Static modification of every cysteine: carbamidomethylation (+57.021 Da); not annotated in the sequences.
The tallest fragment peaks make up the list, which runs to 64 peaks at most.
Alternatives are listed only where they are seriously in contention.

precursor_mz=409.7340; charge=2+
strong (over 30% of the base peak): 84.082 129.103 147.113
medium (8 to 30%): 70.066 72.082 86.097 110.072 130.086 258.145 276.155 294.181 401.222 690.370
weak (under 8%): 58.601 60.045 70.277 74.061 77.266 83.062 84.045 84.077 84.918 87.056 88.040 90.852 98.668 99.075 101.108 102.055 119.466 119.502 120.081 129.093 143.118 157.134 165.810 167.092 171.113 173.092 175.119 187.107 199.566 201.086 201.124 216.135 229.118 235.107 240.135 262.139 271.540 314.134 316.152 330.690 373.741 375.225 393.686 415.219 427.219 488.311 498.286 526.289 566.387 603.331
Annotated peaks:
y1 +K 147.113
y2 +E 276.155
y3 +V 375.225
y4 +L 488.311
y5 +D 603.331
y6 +S 690.370
b2 +KS 216.135
y1-H2O 129.103
y1-NH3 130.086
y2-H2O 258.145
b3-NH3 314.134
b4-NH3 427.219
b5-NH3 526.289
a1 101.108
precursor-NH3 2+ 401.222
internal SDL 316.152
internal SDLV 415.219
imm. S 60.045
imm. V 72.082
imm. E-H2O 84.045
imm. K-NH3 84.082
imm. L/I 86.097
imm. D 88.040
imm. E 102.055
Assignment: KSDLVEK (confidence 0.99)
Modifications: none; Formula: C35H63N9O13; Explained intensity: 74%; Cleavages seen: 6 of 6; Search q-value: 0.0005; Residues whose order the peaks leave open: none

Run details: The enzyme used for digestion was trypsin. The fragmentation method was HCD.